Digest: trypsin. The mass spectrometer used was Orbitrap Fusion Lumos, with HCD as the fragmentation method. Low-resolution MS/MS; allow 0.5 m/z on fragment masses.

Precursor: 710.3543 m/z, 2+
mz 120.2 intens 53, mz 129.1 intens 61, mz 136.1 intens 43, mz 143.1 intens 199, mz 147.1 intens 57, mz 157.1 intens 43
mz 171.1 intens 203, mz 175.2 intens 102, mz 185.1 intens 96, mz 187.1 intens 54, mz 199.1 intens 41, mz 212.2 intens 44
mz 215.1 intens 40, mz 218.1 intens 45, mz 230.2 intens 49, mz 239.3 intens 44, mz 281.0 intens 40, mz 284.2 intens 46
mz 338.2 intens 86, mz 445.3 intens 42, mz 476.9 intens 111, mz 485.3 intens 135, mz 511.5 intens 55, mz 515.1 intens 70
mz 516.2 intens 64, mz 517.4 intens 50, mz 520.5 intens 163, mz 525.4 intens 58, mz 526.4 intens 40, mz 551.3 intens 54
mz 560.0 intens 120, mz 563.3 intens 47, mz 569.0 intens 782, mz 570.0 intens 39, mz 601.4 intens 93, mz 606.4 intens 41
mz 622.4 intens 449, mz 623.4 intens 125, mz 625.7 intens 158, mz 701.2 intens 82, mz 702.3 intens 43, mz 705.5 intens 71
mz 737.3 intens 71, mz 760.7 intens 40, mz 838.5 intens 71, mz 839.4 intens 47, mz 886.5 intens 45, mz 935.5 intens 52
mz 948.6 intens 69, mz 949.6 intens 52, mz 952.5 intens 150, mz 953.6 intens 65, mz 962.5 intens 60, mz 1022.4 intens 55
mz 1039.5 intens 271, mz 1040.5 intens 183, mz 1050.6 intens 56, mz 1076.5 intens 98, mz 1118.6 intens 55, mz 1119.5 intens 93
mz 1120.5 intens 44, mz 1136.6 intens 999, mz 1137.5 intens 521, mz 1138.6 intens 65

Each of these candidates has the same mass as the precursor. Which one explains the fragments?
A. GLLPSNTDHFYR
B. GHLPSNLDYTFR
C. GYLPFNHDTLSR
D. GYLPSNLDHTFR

A

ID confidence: 99%
Fragment ions: 120.2 imm. F | 136.1 imm. Y | 143.1 a2 | 157.1 y1-18 | 171.1 b2 | 175.2 y1 | 284.2 b3 | 338.2 y2 | 476.9 y7^2 | 485.3 y3 | 520.5 y8^2 | 560.0 y9-18^2 | 569.0 y9^2 | 622.4 y4 | 623.4 y4 M+1 | 625.7 y10^2 | 701.2 precursor-18^2 | 737.3 y5 | 838.5 y6 | 839.4 y6 M+1 | 952.5 y7 | 953.6 y7 M+1 | 1022.4 y8-17 | 1039.5 y8 | 1040.5 y8 M+1 | 1118.6 y9-18 | 1119.5 y9-17 | 1120.5 y9-17 M+1 | 1136.6 y9 | 1137.5 y9 M+1